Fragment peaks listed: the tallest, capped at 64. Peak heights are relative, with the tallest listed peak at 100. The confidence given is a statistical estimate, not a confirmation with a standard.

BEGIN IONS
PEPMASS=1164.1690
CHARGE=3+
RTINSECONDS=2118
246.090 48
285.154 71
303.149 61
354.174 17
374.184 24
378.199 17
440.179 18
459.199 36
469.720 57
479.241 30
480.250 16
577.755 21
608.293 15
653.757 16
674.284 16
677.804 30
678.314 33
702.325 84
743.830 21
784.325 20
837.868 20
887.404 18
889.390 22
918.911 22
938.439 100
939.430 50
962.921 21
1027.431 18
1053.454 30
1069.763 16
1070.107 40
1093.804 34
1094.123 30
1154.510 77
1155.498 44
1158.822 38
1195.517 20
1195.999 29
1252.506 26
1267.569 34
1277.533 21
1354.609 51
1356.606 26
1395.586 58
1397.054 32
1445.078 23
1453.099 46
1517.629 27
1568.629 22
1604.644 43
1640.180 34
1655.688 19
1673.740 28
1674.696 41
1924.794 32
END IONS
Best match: NVAC[+71.0371]KN[+0.9840]GQTNC[+71.0371]YQSYSTMSITDC[+71.0371]RETGSSK
Reliability: 35%
Next best: NVAC[+71.0371]KNGQ[+0.9840]TNC[+71.0371]YQSYSTMSITDC[+71.0371]RETGSSK 25%; NVAC[+71.0371]KNGQTN[+0.9840]C[+71.0371]YQSYSTMSITDC[+71.0371]RETGSSK 15%; NVAC[+71.0371]KNGQTNC[+71.0371]YQ[+0.9840]SYSTMSITDC[+71.0371]RETGSSK 10%
Protein: Ribonuclease pancreatic (RNASE1, P61823)
Ion assignments under the best match: 378.199 y4; 479.241 y5; 608.293 y6; 938.439 y8; 469.720 y8²⁺; 1053.454 y9; 1154.510 y10; 577.755 y10²⁺; 1354.609 y12; 677.804 y12²⁺; 1673.740 y15; 918.911 y16²⁺; 285.154 b3; 459.199 b4; 702.325 b6; 887.404 b8; 784.325 b13²⁺; 374.184 y7-NH3²⁺

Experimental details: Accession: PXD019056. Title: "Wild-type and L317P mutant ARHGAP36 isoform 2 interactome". Species sampled: Mus musculus. Recorded for this sample: strain: NIH-3T3; material: fibroblast cells; treatment: retroviral transduction of ARHGAP36-LAP; time: 24 hours after transduction; medium: DMEM with 10% calf serum; extract: LAP tandem affinity purification (anti-GFP and S-protein beads), on-bead digest. Proteins were digested with trypsin.